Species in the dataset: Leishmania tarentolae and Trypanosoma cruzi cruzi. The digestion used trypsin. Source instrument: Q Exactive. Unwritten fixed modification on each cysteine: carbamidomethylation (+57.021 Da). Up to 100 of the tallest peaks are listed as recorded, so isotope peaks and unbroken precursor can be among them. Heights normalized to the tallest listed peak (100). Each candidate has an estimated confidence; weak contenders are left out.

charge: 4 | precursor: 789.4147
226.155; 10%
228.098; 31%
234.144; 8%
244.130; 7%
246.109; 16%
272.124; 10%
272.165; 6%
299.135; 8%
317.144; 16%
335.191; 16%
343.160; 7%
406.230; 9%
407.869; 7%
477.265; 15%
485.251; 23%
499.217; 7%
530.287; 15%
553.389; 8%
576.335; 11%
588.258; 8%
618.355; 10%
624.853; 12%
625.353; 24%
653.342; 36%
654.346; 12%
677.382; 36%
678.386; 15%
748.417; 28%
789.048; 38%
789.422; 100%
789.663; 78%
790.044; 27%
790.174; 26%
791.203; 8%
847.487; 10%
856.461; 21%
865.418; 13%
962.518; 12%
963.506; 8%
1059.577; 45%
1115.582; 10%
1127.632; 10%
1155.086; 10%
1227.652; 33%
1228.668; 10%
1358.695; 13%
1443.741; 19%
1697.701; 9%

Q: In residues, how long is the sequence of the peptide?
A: It contains 32 residues.

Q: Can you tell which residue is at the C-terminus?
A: Lysine, written K.

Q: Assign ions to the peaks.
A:
y2 234.144
y3 335.191
y4 406.230
y5 477.265
y6 576.335
y7 677.382
y8 748.417
y9 847.487
y10 962.518
y11 1059.577
y11 2+ 530.287
y13 1227.652
y14 1358.695
y17 2+ 856.461
b3 246.109
b4 317.144
b7 588.258
b12 1115.582
b15 1443.741
b3-H2O 228.098
b4-H2O 299.135
b6-H2O 499.217
internal-PK 226.155
internal-AAT 244.130
internal-AAE 272.124
internal-AAAE 343.160
internal-PKQM 485.251
internal-PKQMPA 653.342
internal-PKQMPA isotope 654.346
y7 isotope 678.386

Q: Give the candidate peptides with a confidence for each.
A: SSAAAEAAQTKVQSIPKQMPAPDVATVAATSK
How sure: almost certain, 99%
Close rivals: none

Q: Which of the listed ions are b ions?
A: b3, b4, b7, b12 and b15.

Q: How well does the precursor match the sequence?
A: From the calculated m/z, 789.4158, an error of -1.4 ppm follows.